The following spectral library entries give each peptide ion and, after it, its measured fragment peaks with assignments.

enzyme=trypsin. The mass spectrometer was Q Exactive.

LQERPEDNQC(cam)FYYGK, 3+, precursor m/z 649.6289
* pk 136.0758 703 = Imm-Y
* pk 145.0972 586
* pk 147.1127 493 = y1+
* pk 173.0923 450
* pk 175.1190 322
* pk 178.0533 171
* pk 181.1085 137
* pk 183.1130 115
* pk 186.1240 105 = y2-H2O+
* pk 200.1029 151
* pk 201.1234 909
* pk 204.1343 603 = y2+
* pk 204.8028 1000
* pk 209.1035 361
* pk 212.1031 116
* pk 216.0983 278
* pk 226.1190 117
* pk 227.1028 116
* pk 229.1184 433
* pk 242.1497 110 = b2+
* pk 244.1292 332
* pk 261.1556 301
* pk 262.1294 98
* pk 262.1392 101
* pk 269.1243 98
* pk 272.1716 95
* pk 367.1974 436 = y3+
* pk 444.2812 580
* pk 530.2613 117 = y4+
* pk 631.2517 171
* pk 654.4176 325
* pk 700.3058 108 = b11-H2O++
* pk 726.3391 94
* pk 735.3785 129 = b6-H2O+
* pk 837.3583 137 = y6+
* pk 868.4133 118 = b7+
* pk 912.4589 131
* pk 924.4658 110
* pk 926.5305 318
* pk 997.4156 98
P(correct): 0.99